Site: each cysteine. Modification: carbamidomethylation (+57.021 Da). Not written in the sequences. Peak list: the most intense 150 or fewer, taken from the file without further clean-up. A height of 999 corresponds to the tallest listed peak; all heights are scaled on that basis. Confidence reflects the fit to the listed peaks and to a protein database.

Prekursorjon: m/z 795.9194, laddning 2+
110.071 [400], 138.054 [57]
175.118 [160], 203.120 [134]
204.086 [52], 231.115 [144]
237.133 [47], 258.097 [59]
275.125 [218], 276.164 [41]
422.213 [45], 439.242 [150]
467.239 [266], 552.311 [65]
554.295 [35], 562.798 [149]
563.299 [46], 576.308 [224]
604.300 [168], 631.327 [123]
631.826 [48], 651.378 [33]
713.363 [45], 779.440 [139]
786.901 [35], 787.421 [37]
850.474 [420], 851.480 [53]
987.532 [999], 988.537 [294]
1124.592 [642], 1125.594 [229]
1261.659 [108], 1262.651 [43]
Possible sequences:
1) MVVHHHAQVIYTR (confident)
Mods: none
Theoretical neutral mass: 1589.8249 Da
Mass error: -0.4 ppm
Bond coverage: 10 of 12
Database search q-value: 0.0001
Residues the ladder does not order: M1-V2, I10-Y11
Ion assignments: 987.532 (y8); 1124.592 (y9); 850.474 (y7); 110.071 (imm H); 988.537 (y8 iso1); 467.239 (b4); 1125.594 (y9 iso1); 576.308 (a5); 275.125 (int. HH); 604.300 (b5); 175.118 (y1); 562.798 (y9^2); 231.115 (b2); 779.440 (y6); 203.120 (a2); 631.327 (y10^2); 1261.659 (y10); 552.311 (y4); 851.480 (y7 iso1); 631.826 (y10^2 iso1); 237.133 (int. VH); 563.299 (y9^2 iso1); 1262.651 (y10 iso1); 276.164 (y2); 651.378 (y5)

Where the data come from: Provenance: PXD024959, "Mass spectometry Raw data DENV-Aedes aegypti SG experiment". The study's record names Aedes aegypti and Dengue virus. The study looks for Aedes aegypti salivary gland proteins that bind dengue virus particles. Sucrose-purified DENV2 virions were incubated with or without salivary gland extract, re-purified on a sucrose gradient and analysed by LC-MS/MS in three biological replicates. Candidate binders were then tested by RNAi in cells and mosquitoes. The proteins underwent trypsin digestion.